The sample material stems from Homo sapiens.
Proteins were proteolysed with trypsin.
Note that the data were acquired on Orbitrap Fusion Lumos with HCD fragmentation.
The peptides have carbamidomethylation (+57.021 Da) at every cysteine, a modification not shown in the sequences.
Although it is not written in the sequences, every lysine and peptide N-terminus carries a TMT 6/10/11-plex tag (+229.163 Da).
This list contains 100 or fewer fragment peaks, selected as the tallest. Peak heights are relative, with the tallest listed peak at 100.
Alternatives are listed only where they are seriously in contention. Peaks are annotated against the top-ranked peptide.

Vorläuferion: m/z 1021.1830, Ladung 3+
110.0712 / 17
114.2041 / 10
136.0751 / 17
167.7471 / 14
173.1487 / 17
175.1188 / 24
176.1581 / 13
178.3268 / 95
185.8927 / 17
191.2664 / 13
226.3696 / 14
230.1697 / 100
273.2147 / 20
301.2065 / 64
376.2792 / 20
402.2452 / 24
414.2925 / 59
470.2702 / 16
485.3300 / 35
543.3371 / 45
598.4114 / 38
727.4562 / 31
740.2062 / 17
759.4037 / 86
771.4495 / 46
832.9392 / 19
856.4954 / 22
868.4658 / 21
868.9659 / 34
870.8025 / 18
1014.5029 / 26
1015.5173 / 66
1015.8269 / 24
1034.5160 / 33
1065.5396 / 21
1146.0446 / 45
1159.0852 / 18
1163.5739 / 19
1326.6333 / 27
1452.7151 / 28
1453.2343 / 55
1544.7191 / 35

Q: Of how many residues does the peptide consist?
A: Number of residues: 22.

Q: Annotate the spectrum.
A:
175.12  y1 +R
402.25  y3 +VQ
1034.52  y9
1163.57  y10 +E
1326.63  y11 +Y
1544.72  y13 +FA
1146.04  y17++
301.21  b1 +A
414.29  b2 +I
543.34  b3 +E
771.45  b5 +ID
759.40  b9++
832.94  b10++ +F
868.47  b11++ +A
1014.50  b13++ +YE
1159.09  b16++ +TMG
273.21  a1
1015.52  parent-NH3+++
136.08  immonium Y
230.17  cleaved tag
868.97  b11++ isotope

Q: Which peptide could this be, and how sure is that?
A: AIEIDNKCDFAYETMGTIEVQR
Reliability: 99%

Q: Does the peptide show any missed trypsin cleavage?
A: Count: 1. Location: after K7.

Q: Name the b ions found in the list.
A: b1, b2, b3, b5, b9, b10, b11, b13 and b16.

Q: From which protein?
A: Mitochondrial import receptor subunit TOM70 (TOMM70, O94826), residues 537 to 558.

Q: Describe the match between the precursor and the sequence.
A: Against the calculated m/z of 1021.1840, the error is -1.0 ppm.